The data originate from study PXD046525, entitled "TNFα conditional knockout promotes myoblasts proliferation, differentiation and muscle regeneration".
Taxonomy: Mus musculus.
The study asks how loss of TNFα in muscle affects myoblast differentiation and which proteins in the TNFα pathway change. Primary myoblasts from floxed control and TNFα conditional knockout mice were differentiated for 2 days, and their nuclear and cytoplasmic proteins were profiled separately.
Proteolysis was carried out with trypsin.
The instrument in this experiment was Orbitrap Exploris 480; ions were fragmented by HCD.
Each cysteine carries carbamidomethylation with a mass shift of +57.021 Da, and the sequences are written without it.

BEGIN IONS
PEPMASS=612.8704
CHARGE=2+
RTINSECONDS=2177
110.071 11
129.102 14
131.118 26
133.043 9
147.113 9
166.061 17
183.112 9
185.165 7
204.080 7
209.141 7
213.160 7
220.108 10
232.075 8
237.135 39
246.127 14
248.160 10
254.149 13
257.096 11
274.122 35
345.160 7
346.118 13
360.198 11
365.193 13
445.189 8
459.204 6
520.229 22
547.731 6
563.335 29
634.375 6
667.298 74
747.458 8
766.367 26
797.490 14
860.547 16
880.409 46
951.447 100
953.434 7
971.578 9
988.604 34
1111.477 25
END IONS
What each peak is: y1 (147.113); y2 (248.160); y6 (634.375); y7 (747.458); y8 (860.547); y9 (988.604); y10^2 (563.335); b2 (237.135); b3 (365.193); y1-H2O (129.102); y9-NH3 (971.578); a2 (209.141); Imm-H (110.071)
Ranked matches:
1) VHQLLVSSLTK - 0.99
PTMs: none
Chemical formula: C55H97N15O16
Theoretical neutral mass: 1223.7238 Da
Backbone bonds with an ion: 7 of 10
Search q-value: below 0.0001
Protein match: HEAT repeat-containing protein 5A (Heatr5a, Q5PRF0)
Residues: 1361-1371
Precursor neutral mass: 1223.726 Da
Likely co-fragmented peptide: ICANVFCGAGR [z=2] - b2 (274.122); b3 (345.160); y4 (360.198); b4 (459.204); y5 (520.229); y6 (667.298); y7 (766.367); y8 (880.409); y9 (951.447); y10 (1111.477)